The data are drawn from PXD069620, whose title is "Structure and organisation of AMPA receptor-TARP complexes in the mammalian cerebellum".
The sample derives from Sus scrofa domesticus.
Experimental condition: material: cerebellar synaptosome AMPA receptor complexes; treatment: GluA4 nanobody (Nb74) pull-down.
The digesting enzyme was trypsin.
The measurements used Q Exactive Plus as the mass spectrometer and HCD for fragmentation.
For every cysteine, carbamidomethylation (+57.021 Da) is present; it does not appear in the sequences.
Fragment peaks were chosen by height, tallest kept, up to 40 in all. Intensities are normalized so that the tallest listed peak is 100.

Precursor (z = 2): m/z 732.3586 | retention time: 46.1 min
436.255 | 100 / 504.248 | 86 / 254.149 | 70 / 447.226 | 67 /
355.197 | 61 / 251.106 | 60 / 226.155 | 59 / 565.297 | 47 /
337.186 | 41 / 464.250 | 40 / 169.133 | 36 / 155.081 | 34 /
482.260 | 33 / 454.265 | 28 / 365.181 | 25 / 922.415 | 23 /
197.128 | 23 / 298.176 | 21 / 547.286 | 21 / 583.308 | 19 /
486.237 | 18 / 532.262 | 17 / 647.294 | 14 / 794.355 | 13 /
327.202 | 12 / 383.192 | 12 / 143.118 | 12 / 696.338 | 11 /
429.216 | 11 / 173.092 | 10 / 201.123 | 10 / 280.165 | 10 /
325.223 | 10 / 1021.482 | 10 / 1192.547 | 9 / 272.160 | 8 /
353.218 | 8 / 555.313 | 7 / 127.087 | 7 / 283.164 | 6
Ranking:
#1 GLTGNVQFDHYGR (almost certain)
Chemical formula: C64H94N20O20
Bond coverage: 6 of 12
Measured neutral mass: 1462.703 Da
Termini: one end was not made by the enzyme
Residues the ladder does not order: G1-T3, G4-N5, H10-R13
Ions assigned: 532.262 [y4], 647.294 [y5], 794.355 [y6], 922.415 [y7], 1021.482 [y8], 1192.547 [y10], 272.160 [b3], 254.149 [b3-18], 143.118 [a2]